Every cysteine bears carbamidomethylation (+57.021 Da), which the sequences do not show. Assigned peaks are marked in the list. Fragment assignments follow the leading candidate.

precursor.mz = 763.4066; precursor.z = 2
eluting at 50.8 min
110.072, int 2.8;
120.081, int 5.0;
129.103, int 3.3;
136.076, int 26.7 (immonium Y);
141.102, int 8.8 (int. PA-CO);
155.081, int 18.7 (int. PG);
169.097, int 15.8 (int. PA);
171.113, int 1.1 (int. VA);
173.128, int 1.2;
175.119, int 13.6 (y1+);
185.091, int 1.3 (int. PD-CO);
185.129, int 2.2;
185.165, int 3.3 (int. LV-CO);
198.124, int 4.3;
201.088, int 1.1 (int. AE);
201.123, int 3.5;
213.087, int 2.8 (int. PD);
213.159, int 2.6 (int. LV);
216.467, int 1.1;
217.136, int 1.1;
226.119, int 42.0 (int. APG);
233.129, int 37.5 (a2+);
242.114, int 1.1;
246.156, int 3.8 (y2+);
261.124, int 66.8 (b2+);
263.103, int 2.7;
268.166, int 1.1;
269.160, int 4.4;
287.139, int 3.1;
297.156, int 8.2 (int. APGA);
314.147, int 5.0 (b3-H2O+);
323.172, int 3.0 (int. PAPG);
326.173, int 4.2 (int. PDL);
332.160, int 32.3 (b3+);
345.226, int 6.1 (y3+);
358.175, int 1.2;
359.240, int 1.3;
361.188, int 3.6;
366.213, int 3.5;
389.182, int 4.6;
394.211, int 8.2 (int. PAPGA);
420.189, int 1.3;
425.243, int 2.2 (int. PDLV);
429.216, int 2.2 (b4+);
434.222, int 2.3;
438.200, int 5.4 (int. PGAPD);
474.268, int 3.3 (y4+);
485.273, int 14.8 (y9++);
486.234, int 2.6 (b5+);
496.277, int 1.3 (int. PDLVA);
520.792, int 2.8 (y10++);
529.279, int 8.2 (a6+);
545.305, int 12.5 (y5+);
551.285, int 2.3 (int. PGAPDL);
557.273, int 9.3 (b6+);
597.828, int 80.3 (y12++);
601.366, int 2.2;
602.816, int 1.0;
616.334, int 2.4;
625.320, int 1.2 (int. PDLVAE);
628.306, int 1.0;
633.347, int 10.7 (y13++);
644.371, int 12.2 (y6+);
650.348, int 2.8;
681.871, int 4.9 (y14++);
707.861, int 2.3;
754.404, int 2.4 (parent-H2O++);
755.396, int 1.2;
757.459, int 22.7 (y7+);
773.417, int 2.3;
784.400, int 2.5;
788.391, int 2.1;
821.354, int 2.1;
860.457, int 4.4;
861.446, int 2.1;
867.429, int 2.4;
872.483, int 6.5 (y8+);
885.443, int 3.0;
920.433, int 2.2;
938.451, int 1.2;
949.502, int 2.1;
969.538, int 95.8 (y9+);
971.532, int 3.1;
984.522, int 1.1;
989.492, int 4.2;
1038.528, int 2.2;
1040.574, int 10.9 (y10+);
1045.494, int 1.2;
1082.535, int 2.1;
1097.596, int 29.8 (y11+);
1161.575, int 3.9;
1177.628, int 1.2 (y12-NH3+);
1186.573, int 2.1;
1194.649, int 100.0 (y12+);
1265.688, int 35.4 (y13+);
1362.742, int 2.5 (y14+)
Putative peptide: YPAPGAPDLVAEVAR, probability 0.99
Molecular formula: C69H108N18O21
Theoretical neutral mass: 1524.7936 Da
Mass error: +3.3 ppm
Explained intensity: 88%
Bonds covered: 14 of 14
Protein: Dioxygenase (FRAAL0161, Q0RUA3)
Protein's organism: Frankia alni
Measured neutral mass: 1524.799 Da
Likely also present: EGDRVAGVTVSDLESGDEIALR, charge 3, m/z 763.39; its peaks: 359.240 y3+, 601.366 y5+, 628.306 b6+, 773.417 y7+, 784.400 b8+, 885.443 b9+, 989.492 y9+, 1186.573 b12+

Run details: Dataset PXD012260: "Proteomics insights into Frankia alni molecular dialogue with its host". The sample is from Frankia alni ACN14a. Conditions of this sample: strain: ACN14a. The protein sample was treated with trypsin for digestion. Analysis was carried out on Q Exactive.